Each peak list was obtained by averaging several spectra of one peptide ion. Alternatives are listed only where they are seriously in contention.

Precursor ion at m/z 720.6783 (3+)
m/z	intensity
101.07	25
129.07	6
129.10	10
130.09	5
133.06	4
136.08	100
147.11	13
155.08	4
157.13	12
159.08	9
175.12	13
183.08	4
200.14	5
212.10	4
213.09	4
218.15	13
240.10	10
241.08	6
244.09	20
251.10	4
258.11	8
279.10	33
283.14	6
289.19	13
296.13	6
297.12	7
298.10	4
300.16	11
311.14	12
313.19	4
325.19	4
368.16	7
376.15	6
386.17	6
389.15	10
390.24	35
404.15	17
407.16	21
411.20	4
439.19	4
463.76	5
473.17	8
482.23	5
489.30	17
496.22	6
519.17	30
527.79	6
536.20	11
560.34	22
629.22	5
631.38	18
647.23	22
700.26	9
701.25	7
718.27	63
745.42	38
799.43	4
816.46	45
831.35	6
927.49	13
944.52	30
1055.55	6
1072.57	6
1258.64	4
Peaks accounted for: 147.11 y1 +K | 218.15 y2 +A | 289.19 y3 +A | 390.24 y4 +T | 489.30 y5 +V | 560.34 y6 +A | 631.38 y7 +A | 745.42 y8 +N | 816.46 y9 +A | 944.52 y10 +Q | 1072.57 y11 +Q | 1258.64 y13 +DA | 241.08 b2 +Q[-17.0265]E | 404.15 b3 +Y | 519.17 b4 +D | 647.23 b5 +Q | 718.27 b6 +A | 831.35 b7 +L | 129.10 y1-H2O | 130.09 y1-NH3 | 200.14 y2-H2O | 799.43 y9-NH3 | 927.49 y10-NH3 | 463.76 y10-H2O++ | 1055.55 y11-NH3 | 527.79 y11-H2O++ | 629.22 b5-H2O | 700.26 b6-H2O | 701.25 b6-NH3 | 213.09 a2 | 376.15 a3 | 244.09 int. DQ | 251.10 int. YD-CO | 258.11 int. ADA | 279.10 int. YD | 300.16 int. LAD | 313.19 int. QAL | 386.17 int. ADAQ | 407.16 int. YDQ | 536.20 int. EYDQ | 101.07 Q immonium | 136.08 Y immonium
Peptide: Q[-17.0265]EYDQALADAQQANAAVTAAK (confidence 0.99)
PTMs: cyclisation to pyroglutamate on Q1
Chemical formula: C91H142N26O35
Matched intensity: 83%
Protein match: Multidrug efflux pump subunit AcrA (acrA, P0AE06)
Location: 141-161
Stretches of unproven order: Q1-E2, D9-A10

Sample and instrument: Species of origin: Escherichia coli. The fragmentation method was HCD.